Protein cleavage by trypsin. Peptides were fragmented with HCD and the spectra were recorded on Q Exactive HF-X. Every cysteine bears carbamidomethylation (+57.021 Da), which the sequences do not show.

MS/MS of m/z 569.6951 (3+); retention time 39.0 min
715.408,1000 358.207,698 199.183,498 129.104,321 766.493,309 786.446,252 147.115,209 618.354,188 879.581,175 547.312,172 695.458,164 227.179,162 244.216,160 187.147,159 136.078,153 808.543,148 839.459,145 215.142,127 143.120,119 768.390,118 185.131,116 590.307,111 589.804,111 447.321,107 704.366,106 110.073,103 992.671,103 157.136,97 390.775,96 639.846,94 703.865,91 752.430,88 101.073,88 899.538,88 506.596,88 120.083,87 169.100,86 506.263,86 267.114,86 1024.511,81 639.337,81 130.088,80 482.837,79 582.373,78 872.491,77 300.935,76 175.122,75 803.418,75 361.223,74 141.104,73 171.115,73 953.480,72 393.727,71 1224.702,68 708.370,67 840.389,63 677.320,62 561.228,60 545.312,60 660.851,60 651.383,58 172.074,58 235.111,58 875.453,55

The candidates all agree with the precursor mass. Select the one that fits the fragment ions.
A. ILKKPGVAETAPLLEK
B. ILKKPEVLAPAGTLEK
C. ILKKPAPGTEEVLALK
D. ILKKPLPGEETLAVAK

Chosen: B (ILKKPEVLAPAGTLEK).

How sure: firm
Annotated peaks: y1+ 147.115; y5+ 547.312; y6+ 618.354; y7+ 715.408; y7++ 358.207; y8+ 786.446; y8++ 393.727; y9+ 899.538; y12+ 1224.702; b2+ 227.179; b7+ 808.543; b9+ 992.671; y1-H2O+ 129.104; y1-NH3+ 130.088; a2+ 199.183; int AP-CO 141.104; int LA-CO 157.136; int AP 169.100; int LA 185.131; int TL-CO 187.147; int TL 215.142